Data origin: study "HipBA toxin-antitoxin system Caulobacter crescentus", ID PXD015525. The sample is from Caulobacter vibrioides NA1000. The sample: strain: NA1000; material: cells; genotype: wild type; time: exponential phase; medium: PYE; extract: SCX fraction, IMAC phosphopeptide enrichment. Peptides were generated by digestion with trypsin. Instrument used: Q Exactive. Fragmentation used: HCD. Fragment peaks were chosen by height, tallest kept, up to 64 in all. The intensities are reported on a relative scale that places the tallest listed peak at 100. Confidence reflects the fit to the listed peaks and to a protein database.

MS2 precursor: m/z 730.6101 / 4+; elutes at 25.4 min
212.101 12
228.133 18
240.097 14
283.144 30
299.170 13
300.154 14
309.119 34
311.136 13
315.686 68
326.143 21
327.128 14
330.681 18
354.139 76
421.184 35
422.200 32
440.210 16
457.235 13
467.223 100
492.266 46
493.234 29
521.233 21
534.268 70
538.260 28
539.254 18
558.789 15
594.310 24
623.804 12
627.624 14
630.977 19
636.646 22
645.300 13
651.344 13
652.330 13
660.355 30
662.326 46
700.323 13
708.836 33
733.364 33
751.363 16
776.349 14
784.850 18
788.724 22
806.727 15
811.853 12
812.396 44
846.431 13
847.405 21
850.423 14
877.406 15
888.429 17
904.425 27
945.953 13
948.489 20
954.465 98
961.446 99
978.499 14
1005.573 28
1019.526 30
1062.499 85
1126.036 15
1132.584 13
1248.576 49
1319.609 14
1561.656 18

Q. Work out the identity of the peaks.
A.
mz,ion
421.18,y3 +MDR
534.27,y4 +L
662.33,y5 +Q
733.36,y6 +A
847.41,y7 +N
904.43,y8 +G
961.45,y9 +G
1062.50,y10 +T
1248.58,y11 +W
1319.61,y12 +A
708.84,y13++ +P
954.47,y17++
636.65,y17+++
1126.04,y20++ +DID
788.72,y21+++ +L
812.40,y22+++ +A
645.30,y5-NH3
700.32,y13-NH3++
945.95,y17-NH3++
240.10,b3-H2O
354.14,b4-H2O
467.22,b5-H2O
538.26,b6-H2O
651.34,b7-H2O
652.33,b7-NH3
228.13,internal-NL
299.17,internal-ANL
300.15,internal-ALD
492.27,internal-PRTH
660.36,internal-PRTHPA

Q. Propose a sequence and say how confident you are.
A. EGANLALDIDPRTHPAWTGGNAQLMDR
Confidence: 99%

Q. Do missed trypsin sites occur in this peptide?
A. The count is 1, after R12.

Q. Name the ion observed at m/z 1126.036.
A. It is y20++ at m/z 1126.036: the last 20 residues (DIDPRTHPAWTGGNAQLMDR), charge 2+.

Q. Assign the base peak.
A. m/z 467.223 is labelled b5-H2O, which refers to the first 5 residues (EGANL), charge 1+ after loss of water.